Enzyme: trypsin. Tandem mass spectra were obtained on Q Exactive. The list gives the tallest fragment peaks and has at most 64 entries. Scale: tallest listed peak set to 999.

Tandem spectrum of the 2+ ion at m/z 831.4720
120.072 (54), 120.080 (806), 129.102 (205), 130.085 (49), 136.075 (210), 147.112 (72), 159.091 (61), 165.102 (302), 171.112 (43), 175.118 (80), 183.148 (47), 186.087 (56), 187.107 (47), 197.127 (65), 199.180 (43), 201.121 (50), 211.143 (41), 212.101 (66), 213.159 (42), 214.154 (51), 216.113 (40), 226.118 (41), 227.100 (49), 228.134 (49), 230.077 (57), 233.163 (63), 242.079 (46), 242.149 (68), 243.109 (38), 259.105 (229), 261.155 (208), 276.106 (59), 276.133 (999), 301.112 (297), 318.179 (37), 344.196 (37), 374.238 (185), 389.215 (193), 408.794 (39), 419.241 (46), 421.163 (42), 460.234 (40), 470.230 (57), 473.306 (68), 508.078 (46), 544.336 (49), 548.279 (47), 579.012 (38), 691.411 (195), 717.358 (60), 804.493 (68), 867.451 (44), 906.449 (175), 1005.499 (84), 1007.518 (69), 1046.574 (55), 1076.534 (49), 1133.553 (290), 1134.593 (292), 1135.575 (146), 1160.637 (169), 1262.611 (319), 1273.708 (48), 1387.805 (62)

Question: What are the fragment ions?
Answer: F immonium 120.080; y1-H2O 129.102; y1-NH3 130.085; y1 147.112; int AV 171.112; int VL 213.159; int QI-CO 214.154; int LN 228.134; int QI 242.149; int NQ 243.109; b2-NH3 259.105; y2 261.155; b2 276.133; int FAV 318.179; y3 374.238; b3 389.215; int LNNQ 470.230; y4 473.306; y6 691.411; y7 804.493; y10 1160.637

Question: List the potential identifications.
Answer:
  FQILNNQIFAVLNK, 0.99

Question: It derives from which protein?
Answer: CYFIP (MEDL_13095, A0A8S3QUP6), residues 1554 to 1567.

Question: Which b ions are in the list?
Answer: b2 and b3.